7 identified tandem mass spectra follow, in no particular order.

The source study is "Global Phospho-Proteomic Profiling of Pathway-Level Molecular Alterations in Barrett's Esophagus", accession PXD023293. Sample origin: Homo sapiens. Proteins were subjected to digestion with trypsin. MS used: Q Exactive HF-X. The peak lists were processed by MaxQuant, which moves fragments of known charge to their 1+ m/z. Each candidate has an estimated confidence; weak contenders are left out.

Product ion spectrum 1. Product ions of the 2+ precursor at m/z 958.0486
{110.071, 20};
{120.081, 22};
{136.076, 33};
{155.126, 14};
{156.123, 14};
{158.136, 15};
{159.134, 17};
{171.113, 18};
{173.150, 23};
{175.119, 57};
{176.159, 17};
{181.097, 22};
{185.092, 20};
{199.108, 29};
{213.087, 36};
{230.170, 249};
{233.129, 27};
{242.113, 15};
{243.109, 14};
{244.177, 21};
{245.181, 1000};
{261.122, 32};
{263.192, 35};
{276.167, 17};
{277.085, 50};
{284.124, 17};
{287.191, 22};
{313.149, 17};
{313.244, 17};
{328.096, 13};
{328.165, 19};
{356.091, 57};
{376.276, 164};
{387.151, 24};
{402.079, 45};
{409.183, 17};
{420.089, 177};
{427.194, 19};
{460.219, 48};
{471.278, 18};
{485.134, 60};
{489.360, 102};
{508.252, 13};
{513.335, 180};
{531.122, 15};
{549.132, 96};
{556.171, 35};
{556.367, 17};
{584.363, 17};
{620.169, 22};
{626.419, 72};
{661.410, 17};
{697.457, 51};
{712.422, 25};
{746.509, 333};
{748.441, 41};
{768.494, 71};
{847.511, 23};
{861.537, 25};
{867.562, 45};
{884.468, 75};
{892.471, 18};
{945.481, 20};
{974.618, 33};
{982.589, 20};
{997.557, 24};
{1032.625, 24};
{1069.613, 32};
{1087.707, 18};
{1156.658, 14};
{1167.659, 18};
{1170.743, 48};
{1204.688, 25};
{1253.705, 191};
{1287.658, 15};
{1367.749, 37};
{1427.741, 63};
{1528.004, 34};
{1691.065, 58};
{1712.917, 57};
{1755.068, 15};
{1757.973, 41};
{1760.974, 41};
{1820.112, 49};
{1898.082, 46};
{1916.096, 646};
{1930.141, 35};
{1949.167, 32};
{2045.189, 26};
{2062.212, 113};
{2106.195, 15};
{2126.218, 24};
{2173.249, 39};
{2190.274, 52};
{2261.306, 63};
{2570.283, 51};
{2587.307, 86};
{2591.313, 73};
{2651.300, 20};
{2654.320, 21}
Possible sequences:
  (+229.16)-GPSLQGDLAVSGDIK(+229.16) [high]
Molecular formula: C78[13C]8H145N19[15N]2O27
Error: -0.1 ppm
Share of listed intensity explained: 13%
Marked peaks: tag ion = 230.170, b1 = 287.191, y1 = 376.276, b3 = 471.278, y2 = 489.360, a4 = 556.367, b4 = 584.363, y4 = 661.410, b5 = 712.422, y5 = 748.441, y6 = 847.511, b7 = 884.468, b8 = 997.557, b10 = 1167.659

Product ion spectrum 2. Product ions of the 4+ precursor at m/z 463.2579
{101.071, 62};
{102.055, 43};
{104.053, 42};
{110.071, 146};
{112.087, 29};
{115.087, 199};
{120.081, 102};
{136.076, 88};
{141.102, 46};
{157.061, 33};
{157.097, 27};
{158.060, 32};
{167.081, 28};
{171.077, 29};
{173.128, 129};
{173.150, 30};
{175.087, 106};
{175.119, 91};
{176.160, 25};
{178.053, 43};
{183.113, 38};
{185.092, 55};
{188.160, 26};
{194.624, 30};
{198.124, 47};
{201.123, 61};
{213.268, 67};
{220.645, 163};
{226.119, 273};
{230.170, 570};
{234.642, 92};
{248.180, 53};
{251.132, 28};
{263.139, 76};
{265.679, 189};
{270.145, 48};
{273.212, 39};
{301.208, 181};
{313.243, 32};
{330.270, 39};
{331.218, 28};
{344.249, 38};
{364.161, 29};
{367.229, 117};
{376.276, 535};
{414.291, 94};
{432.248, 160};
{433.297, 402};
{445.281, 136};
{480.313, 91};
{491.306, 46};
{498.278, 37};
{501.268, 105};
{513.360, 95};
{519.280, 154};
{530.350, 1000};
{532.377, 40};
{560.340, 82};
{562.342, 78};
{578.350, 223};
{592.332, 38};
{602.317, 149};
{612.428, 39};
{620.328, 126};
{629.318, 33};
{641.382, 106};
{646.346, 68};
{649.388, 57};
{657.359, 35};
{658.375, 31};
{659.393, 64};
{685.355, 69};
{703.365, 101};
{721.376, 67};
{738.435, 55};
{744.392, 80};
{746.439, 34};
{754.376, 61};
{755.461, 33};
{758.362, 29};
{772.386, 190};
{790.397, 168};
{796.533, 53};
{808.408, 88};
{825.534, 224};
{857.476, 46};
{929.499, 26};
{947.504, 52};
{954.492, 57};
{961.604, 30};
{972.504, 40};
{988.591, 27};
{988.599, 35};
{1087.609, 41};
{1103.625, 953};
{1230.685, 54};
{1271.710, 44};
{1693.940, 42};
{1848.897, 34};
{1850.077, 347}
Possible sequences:
  (+229.16)-AMSTTSISSPQPGK(+229.16) [very high]
Molecular formula: C73[13C]8H138N18[15N]2O26S
Error: +0.2 ppm
Share of listed intensity explained: 41%
Marked peaks: Q immonium = 101.071, M immonium = 104.053, tag ion = 230.170, y3++ = 265.679, a1 = 273.212, b1 = 301.208, y1 = 376.276, b2 = 432.248, y2 = 433.297, b3-H2O = 501.268, b3 = 519.280, y3 = 530.350, a4 = 592.332, b4-H2O = 602.317, b4 = 620.328, y4-NH3 = 641.382, b5-H2O = 703.365, b5 = 721.376, y5-NH3 = 738.435, y5 = 755.461, b6-H2O = 790.397, b6 = 808.408, y10 = 1230.685

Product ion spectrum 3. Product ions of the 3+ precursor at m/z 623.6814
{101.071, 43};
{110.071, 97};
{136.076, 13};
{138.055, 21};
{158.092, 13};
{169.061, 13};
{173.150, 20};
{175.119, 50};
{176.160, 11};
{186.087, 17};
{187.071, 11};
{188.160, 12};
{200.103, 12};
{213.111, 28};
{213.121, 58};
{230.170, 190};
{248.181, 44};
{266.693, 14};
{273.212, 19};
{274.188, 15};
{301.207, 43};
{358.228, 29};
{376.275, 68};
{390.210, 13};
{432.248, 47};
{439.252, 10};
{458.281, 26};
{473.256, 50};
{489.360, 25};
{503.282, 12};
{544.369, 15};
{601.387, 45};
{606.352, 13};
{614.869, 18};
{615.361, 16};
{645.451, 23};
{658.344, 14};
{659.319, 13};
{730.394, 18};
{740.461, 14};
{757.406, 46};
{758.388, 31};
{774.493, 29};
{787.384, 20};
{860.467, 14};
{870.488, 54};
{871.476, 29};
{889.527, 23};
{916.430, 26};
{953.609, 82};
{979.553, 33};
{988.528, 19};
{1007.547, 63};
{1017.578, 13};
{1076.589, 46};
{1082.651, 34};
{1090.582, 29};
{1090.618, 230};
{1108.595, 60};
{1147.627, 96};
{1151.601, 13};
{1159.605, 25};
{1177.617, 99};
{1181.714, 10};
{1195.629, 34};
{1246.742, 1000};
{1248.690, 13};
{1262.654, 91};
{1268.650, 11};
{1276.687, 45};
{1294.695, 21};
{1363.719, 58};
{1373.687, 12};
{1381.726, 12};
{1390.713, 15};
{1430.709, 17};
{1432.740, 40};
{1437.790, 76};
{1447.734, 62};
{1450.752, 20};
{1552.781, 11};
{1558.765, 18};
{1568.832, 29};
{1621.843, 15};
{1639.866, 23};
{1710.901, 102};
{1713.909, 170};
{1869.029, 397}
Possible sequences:
  (+229.16)-AMPEEEPVRGPAK(+229.16) [high]
Molecular formula: C76[13C]8H139N19[15N]2O24S
Error: -0.4 ppm
Share of listed intensity explained: 25%
Marked peaks: tag ion = 230.170, a1 = 273.212, b1 = 301.207, y1 = 376.275, b2 = 432.248, y3 = 544.369, y4 = 601.387, y9++ = 606.352, b4 = 658.344, y5-NH3 = 740.461, b5 = 787.384, b6 = 916.430, y7 = 953.609, y8 = 1082.651, b9 = 1268.650, y11 = 1437.790, y12 = 1568.832, prec = 1869.029

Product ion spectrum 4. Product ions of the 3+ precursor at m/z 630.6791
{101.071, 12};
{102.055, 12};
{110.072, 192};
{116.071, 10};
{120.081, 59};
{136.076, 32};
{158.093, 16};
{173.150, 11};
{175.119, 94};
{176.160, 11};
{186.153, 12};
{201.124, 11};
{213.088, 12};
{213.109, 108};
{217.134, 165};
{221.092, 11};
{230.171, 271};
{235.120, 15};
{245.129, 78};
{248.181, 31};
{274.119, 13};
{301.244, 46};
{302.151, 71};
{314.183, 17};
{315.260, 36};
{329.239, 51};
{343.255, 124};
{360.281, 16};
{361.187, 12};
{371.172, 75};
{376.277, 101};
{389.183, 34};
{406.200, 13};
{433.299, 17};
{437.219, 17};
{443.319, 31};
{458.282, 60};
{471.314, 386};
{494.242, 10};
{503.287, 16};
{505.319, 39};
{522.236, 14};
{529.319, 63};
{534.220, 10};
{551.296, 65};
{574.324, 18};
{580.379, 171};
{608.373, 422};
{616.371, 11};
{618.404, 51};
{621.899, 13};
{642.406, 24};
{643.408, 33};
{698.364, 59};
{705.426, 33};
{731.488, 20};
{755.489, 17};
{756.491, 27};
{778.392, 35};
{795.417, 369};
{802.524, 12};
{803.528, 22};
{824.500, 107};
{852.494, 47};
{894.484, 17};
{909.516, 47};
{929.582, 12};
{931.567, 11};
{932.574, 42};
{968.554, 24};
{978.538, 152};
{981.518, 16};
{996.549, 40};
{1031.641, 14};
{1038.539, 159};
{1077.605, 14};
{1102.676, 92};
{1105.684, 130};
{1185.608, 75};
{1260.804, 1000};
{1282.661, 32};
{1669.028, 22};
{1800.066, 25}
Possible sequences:
  (+229.16)-IQHPFGSVPFGYGVR [very high]
Molecular formula: C87[13C]4H133N22[15N]O21
Error: +0.2 ppm
Share of listed intensity explained: 60%
Marked peaks: Q immonium = 101.071, H immonium = 110.072, F immonium = 120.081, Y immonium = 136.076, y1-NH3 = 158.093, y1 = 175.119, int(PF-CO) = 217.134, int(GY) = 221.092, tag ion = 230.171, int(HP) = 235.120, int(PF) = 245.129, int(PFG) = 302.151, y3-NH3 = 314.183, a1 = 315.260, b1 = 343.255, int(PFGS) = 389.183, a2 = 443.319, b2 = 471.314, int(PFGYG) = 522.236, y5 = 551.296, a3 = 580.379, b3 = 608.373, y6 = 698.364, b4 = 705.426, y7-NH3 = 778.392, y7 = 795.417, a5 = 824.500, b5 = 852.494, y8 = 894.484, b6 = 909.516, a7 = 968.554, b7-H2O = 978.538, y9 = 981.518, b7 = 996.549, y10 = 1038.539, b8-H2O = 1077.605, y11 = 1185.608, y12 = 1282.661

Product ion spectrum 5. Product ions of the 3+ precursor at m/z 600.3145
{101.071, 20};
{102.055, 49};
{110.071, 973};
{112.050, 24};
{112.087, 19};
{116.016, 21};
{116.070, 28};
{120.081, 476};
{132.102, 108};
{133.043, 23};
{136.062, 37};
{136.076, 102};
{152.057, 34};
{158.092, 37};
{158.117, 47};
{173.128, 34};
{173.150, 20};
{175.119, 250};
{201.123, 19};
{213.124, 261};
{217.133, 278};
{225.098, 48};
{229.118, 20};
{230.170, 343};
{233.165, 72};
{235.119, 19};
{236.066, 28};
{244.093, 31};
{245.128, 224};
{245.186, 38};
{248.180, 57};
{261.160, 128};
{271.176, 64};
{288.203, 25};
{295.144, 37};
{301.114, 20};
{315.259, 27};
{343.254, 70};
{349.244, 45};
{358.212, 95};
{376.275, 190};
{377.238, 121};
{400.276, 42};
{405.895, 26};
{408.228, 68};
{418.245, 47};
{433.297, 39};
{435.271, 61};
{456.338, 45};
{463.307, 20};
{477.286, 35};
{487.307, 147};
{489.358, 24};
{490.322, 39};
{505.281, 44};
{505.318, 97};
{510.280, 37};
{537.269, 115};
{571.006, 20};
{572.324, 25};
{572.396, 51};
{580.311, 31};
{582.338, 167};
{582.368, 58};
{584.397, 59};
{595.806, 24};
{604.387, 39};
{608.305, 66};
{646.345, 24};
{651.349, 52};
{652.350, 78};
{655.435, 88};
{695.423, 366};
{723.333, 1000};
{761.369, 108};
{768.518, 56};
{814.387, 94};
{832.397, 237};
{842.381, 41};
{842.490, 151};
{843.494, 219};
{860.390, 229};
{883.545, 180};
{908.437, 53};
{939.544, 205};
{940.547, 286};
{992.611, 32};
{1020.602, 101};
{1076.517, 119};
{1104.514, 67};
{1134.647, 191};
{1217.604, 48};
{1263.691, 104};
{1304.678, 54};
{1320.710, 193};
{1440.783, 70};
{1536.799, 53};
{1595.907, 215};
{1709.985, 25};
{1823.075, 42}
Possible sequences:
  (+229.16)-FC(+57.02)ADHPFLFFIR [very high]
Molecular formula: C85[13C]4H124N19[15N]O18S
Error: -0.6 ppm
Share of listed intensity explained: 59%
Marked peaks: H immonium = 110.071, R-NH3 immonium = 112.087, F immonium = 120.081, C(cam) immonium = 133.043, y1-NH3 = 158.092, y1 = 175.119, int(PF-CO) = 217.133, tag ion = 230.170, int(FL-CO) = 233.165, int(HP) = 235.119, int(PF) = 245.128, int(FL) = 261.160, y2-NH3 = 271.176, y2 = 288.203, int(FF) = 295.144, a1 = 349.244, int(PFL) = 358.212, b1 = 377.238, int(FLF) = 408.228, y3-NH3 = 418.245, y3 = 435.271, int(PFLF) = 505.281, b2 = 537.269, a3 = 580.311, y4 = 582.338, b3 = 608.305, int(PFLFF) = 652.350, y5 = 695.423, b4 = 723.333, a5 = 832.397, b5-H2O = 842.381, y6 = 842.490, b5 = 860.390, y7 = 939.544, a7 = 1076.517, b7 = 1104.514, b8 = 1217.604

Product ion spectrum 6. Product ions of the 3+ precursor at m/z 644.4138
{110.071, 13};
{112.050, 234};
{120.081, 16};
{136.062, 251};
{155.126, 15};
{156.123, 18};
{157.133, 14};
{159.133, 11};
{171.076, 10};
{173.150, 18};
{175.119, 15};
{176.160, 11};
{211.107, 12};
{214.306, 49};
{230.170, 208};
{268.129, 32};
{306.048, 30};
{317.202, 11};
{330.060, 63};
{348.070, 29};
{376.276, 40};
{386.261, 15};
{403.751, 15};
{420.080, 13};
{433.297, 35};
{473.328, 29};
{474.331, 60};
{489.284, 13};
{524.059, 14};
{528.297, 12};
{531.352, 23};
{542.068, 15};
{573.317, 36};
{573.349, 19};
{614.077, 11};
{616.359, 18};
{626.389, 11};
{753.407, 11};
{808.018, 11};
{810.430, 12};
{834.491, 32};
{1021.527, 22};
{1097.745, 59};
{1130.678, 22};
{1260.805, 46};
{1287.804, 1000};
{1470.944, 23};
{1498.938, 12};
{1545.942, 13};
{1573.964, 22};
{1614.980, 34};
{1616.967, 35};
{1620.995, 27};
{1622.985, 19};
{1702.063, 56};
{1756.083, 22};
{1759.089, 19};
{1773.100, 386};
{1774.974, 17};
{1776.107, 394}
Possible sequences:
  (+229.16)-SC(+57.02)K(+229.16)PK(+229.16)PIGK(+229.16) [high]
Molecular formula: C76[13C]16H159N17[15N]4O20S
Error: -0.7 ppm
Share of listed intensity explained: 12%
Marked peaks: tag ion = 230.170, b1 = 317.202, y1 = 376.276, y2 = 433.297, y8++ = 808.018, b3 = 834.491, y6 = 1097.745, a7 = 1470.944, b7 = 1498.938

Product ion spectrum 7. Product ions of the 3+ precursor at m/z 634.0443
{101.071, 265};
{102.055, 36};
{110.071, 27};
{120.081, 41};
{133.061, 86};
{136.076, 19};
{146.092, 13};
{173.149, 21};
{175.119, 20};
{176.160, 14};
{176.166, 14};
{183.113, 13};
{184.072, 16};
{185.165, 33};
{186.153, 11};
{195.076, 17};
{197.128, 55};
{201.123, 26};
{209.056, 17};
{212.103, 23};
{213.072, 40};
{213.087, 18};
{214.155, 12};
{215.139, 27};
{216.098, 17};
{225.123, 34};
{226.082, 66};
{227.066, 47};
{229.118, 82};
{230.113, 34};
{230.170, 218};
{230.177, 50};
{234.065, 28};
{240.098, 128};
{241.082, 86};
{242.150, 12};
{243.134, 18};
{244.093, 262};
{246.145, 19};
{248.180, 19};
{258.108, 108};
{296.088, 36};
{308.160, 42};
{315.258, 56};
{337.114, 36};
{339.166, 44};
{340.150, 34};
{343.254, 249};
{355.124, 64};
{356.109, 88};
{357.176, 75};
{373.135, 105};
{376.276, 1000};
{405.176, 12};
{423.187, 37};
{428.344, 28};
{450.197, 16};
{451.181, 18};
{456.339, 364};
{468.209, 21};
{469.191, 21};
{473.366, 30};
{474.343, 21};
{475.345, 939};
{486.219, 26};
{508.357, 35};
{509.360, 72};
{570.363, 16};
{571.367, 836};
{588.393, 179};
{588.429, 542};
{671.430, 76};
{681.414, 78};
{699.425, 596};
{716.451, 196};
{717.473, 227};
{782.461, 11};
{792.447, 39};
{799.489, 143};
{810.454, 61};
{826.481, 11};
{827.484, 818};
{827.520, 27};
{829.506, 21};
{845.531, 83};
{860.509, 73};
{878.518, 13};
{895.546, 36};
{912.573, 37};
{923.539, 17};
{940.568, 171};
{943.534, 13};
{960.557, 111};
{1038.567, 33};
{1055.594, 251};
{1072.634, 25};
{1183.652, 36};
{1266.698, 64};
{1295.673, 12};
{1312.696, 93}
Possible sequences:
  (+229.16)-LLDQQLDQELVK(+229.16) [very high]
Molecular formula: C79[13C]8H148N18[15N]2O26
Error: +1.5 ppm
Share of listed intensity explained: 80%
Marked peaks: Q immonium = 101.071, E immonium = 102.055, int(LD-CO) = 201.123, int(QL-CO) = 214.155, int(EL-CO) = 215.139, int(DQ-CO) = 216.098, int(EL-H2O) = 225.123, int(LD) = 229.118, int(QE-CO) = 230.113, tag ion = 230.170, int(QE-H2O) = 240.098, int(QL) = 242.150, int(EL) = 243.134, int(DQ) = 244.093, int(QE) = 258.108, a1 = 315.258, b1 = 343.254, int(DQE-H2O) = 355.124, int(LDQ) = 357.176, int(DQE) = 373.135, y1 = 376.276, a2 = 428.344, b2 = 456.339, y2 = 475.345, int(LDQE) = 486.219, b3 = 571.367, y3 = 588.429, a4 = 671.430, b4-H2O = 681.414, b4 = 699.425, y4 = 717.473, a5 = 799.489, b5-NH3 = 810.454, b5 = 827.484, y5-H2O = 827.520, y5 = 845.531, a6 = 912.573, b6-NH3 = 923.539, b6 = 940.568, y6-NH3 = 943.534, y6 = 960.557, b7-NH3 = 1038.567, b7 = 1055.594, b8 = 1183.652, b9-NH3 = 1295.673, b9 = 1312.696